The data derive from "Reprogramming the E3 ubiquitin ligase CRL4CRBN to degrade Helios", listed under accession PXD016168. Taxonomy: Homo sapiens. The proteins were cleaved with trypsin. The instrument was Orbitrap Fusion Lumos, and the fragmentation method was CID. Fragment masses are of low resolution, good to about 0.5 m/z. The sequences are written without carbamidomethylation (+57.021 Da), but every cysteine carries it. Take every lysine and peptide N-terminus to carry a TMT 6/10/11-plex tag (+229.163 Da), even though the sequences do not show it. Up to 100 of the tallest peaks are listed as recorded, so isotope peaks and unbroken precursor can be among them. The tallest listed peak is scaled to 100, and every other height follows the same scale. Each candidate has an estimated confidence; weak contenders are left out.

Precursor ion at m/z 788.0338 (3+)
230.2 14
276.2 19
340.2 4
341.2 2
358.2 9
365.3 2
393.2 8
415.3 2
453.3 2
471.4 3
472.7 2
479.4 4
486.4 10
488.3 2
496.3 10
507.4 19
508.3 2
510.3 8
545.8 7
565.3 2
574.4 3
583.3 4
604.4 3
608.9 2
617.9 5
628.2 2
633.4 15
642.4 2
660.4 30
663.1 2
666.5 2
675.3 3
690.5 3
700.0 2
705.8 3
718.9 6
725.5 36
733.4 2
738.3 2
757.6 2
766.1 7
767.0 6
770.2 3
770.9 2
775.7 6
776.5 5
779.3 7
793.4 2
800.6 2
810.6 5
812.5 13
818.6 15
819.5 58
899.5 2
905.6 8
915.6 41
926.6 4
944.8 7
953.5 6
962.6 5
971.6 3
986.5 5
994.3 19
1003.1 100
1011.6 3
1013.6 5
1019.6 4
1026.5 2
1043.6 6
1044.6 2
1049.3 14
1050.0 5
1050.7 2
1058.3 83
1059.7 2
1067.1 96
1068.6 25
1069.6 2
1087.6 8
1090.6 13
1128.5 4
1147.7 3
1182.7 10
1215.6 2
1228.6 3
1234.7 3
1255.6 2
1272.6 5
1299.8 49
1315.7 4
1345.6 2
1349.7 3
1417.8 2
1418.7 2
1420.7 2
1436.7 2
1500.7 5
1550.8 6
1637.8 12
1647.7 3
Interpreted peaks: y2 +PN at 230.2, y3 +Q at 358.2, y7 at 725.5, y8 +S at 812.5, y9 +N at 926.6, y10 +S at 1013.6, y11 +D at 1128.5, y12 +S at 1215.6, y13 +G at 1272.6, b2 +NA at 415.3, b3 +A at 486.4, b4 +F at 633.4, b5 +G at 690.5, b6 +Q at 818.6, b7 +S at 905.6, b8 +G at 962.6, b9 +G at 1019.6, b10 +A at 1090.6, b11 +G at 1147.7, b11++ at 574.4, b12 +S at 1234.7, b12++ at 617.9, b13 +D at 1349.7, b14 +S at 1436.7, b14++ at 718.9, b15 +N at 1550.8, b16 +S at 1637.8, b16++ at 819.5, b19++ +PGN at 953.5, b20++ +V at 1003.1, b21++ +Q at 1067.1, y3-H2O at 340.2, b6-H2O at 800.6, b13-H2O++ at 666.5, b16-H2O++ at 810.6, b20-H2O++ at 994.3, b21-H2O++ at 1058.3
Leading candidate: NAAFGQSGGAGSDSNSPGNVQPN
Match confidence: 99%
Runners-up: -
Modifications: only the fixed ones
Molecular formula: C93[13C]4H149N30[15N]O38
Theoretical neutral mass: 2361.0784 Da
Mass error: +0.5 ppm
Intensity explained: 59%
Backbone bonds with an ion: 18 of 22
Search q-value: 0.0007
Source protein: YTH domain-containing family protein 1 (YTHDF1, Q9BYJ9)
Protein positions: 335-357
Protein's organism: Homo sapiens
Measured neutral mass: 2361.080 Da
Termini: one end was not made by the enzyme
Order taken from the database: N1-A2, P17-N19, P22-N23